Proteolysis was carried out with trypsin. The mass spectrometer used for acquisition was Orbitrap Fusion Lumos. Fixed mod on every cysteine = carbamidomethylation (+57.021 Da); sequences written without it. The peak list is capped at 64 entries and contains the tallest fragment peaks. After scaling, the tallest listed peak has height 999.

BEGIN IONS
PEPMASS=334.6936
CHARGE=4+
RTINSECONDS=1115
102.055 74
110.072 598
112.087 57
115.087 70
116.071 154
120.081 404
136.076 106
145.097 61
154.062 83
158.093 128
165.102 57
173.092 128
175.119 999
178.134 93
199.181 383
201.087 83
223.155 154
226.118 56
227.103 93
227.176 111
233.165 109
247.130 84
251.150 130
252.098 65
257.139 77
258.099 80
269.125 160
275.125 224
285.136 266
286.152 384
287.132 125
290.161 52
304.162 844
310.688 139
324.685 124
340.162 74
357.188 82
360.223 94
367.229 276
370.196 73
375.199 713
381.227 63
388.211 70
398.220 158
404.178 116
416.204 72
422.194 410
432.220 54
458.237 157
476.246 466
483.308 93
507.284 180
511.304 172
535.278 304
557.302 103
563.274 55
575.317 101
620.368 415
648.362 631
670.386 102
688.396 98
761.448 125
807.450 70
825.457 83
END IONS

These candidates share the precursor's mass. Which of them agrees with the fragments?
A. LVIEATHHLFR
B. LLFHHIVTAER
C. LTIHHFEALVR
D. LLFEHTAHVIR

B. Ion matches (b and y): 2 for A, 13 for B, 1 for C and 2 for D.

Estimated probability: 0.99
What each peak is: 175.119 [y1] | 304.162 [y2] | 375.199 [y3] | 476.246 [y4] | 575.317 [y5] | 688.396 [y6] | 825.457 [y7] | 227.176 [b2] | 511.304 [b4] | 648.362 [b5] | 324.685 [b5²⁺] | 761.448 [b6] | 381.227 [b6²⁺] | 158.093 [y1-NH3] | 286.152 [y2-H2O] | 287.132 [y2-NH3] | 357.188 [y3-H2O] | 458.237 [y4-H2O] | 557.302 [y5-H2O] | 670.386 [y6-H2O] | 807.450 [y7-H2O] | 199.181 [a2] | 483.308 [a4] | 620.368 [a5] | 145.097 [internal-TA-CO] | 173.092 [internal-TA] | 201.087 [internal-AE] | 223.155 [internal-HI-CO] | 247.130 [internal-HH-CO] | 251.150 [internal-HI] | 257.139 [internal-FH-CO] | 275.125 [internal-HH] | 285.136 [internal-FH] | 388.211 [internal-HHI] | 398.220 [internal-LFH] | 422.194 [internal-FHH] | 535.278 [internal-LFHH] | 102.055 [Imm-E] | 110.072 [Imm-H] | 112.087 [Imm-R-NH3] | 120.081 [Imm-F]